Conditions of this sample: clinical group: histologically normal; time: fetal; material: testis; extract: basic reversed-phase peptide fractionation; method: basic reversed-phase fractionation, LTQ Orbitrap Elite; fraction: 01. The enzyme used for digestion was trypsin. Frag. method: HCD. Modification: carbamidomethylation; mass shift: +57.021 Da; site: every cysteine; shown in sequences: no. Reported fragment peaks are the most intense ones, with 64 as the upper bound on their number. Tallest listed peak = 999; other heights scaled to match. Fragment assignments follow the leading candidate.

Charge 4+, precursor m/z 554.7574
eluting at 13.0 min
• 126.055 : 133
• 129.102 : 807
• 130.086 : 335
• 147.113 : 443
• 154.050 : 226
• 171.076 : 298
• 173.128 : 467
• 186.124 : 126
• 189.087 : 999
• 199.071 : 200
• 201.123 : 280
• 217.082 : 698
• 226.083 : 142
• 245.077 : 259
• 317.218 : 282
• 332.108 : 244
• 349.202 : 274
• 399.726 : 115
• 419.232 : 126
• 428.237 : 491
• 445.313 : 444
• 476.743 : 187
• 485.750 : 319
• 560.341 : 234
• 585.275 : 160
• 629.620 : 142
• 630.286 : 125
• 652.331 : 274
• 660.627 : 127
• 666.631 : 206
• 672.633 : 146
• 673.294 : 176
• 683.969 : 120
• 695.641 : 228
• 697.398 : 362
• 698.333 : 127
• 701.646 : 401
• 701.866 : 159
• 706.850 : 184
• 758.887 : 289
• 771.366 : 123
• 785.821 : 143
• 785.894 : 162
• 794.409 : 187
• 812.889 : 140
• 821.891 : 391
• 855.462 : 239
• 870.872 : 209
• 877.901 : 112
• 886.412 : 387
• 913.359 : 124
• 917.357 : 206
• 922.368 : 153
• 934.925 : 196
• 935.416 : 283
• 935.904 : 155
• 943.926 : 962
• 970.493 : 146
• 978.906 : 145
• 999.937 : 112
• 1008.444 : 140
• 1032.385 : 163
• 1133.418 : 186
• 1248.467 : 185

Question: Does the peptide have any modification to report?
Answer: None.

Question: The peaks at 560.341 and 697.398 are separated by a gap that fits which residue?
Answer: Taking the difference yields 137.057, in agreement with histidine (H), residue mass 137.059.

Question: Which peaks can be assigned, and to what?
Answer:
147.11,y1 +K
317.22,y3 +GL
445.31,y4 +K
560.34,y5 +D
697.40,y6 +H
349.20,y6^2
399.73,y7^2 +T
855.46,y8 +G
428.24,y8^2
970.49,y9 +D
485.75,y9^2
706.85,y13^2
771.37,y14^2 +E
821.89,y15^2 +T
886.41,y16^2 +E
943.93,y17^2 +D
629.62,y17^3
1008.44,y18^2 +E
672.63,y18^3
701.65,y19^3 +S
201.12,b2 +IS
978.91,b18^2
129.10,y1-18
130.09,y1-17
419.23,y8-18^2
476.74,y9-18^2
698.33,y13-17^2
812.89,y15-18^2
877.90,y16-17^2
934.93,y17-18^2
935.42,y17-17^2
999.94,y18-17^2
173.13,a2
186.12,internal KG
189.09,internal SE-28
199.07,internal SE-18
217.08,internal SE
245.08,internal ED
332.11,internal SED

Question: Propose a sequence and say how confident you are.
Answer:
- ISEDETERNGDDGTHDKGLK, 99%